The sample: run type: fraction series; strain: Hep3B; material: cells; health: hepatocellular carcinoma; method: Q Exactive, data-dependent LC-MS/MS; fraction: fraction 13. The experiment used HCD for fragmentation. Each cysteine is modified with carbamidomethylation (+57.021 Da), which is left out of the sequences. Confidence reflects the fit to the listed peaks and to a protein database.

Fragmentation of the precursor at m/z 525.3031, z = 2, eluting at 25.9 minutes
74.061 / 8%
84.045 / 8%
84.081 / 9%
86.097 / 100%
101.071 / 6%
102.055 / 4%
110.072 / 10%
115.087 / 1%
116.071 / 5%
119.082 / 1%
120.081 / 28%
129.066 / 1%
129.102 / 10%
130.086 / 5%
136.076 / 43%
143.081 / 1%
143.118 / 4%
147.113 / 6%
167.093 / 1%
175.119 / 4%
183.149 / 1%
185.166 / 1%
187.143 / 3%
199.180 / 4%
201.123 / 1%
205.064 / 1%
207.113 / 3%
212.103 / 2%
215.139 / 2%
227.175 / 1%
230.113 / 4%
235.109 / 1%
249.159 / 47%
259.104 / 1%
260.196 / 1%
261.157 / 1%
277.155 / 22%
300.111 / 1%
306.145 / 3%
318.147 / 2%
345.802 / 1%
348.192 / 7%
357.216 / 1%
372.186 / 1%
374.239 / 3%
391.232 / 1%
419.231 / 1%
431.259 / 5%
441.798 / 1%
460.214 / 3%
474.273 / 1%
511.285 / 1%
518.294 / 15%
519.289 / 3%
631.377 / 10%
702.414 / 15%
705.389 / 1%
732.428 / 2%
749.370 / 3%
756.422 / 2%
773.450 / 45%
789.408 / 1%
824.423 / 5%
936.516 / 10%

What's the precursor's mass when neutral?
The calculation (m/z − 1.00728) × 2 returns 1048.592 Da.

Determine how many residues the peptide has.
A total of 10 residues.

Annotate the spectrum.
86.097 [L/I immonium]; 249.159 [a(2)]; 773.450 [y(8)]; 136.076 [Y immonium]; 277.155 [b(2)]; 702.414 [y(7)]; 518.294 [y(5)]; 936.516 [y(9)]; 129.102 [y(1)-H2O]; 631.377 [y(6)]; 84.081 [K-NH3 immonium]; 348.192 [b(3)]; 147.113 [y(1)]; 431.259 [y(4)]; 130.086 [y(1)-NH3]; 306.145 [int. YAA]; 207.113 [int. YA-CO]; 374.239 [y(3)]; 756.422 [y(8)-NH3]; 201.123 [int. LS]; 372.186 [int. LSGN]; 259.104 [int. SGN]; 419.231 [b(4)]; 391.232 [a(4)]; 235.109 [int. YA]; 115.087 [int. AA-CO]; 357.216 [y(3)-NH3]; 143.081 [int. AA]; 260.196 [y(2)]

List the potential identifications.
- IYAALSGNLK (almost certain)